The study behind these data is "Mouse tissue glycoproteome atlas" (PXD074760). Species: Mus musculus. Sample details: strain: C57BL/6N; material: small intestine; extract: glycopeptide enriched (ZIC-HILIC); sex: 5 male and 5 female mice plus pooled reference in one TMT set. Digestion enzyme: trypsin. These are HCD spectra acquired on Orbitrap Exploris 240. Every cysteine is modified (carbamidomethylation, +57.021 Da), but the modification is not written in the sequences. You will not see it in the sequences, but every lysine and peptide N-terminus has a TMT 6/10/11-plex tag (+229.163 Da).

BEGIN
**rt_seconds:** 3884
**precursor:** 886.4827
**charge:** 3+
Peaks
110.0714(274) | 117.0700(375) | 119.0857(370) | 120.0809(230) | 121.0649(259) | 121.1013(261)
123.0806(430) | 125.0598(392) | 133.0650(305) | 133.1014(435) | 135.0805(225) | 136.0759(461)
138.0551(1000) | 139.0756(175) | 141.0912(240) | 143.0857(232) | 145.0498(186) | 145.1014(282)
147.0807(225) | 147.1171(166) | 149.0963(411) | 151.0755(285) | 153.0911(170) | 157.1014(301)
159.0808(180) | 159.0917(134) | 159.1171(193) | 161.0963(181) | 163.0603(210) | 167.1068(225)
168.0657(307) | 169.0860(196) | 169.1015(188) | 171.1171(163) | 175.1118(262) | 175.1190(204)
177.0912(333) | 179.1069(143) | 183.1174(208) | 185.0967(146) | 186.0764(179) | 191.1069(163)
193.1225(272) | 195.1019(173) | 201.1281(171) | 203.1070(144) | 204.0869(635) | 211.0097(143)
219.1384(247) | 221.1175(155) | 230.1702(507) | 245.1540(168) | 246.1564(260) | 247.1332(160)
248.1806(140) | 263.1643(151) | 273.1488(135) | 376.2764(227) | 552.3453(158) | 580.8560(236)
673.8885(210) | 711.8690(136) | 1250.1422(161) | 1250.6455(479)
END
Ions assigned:
  230.1702 tag ion
  136.0759 immonium Y
  246.1564 y2
  175.1190 y1
  711.8690 b10²⁺
  159.0917 immonium W
Putative peptide: MASSSGEGKELYLSWVVEAR
Confidence in the match: weak
Measured neutral mass: 2656.426 Da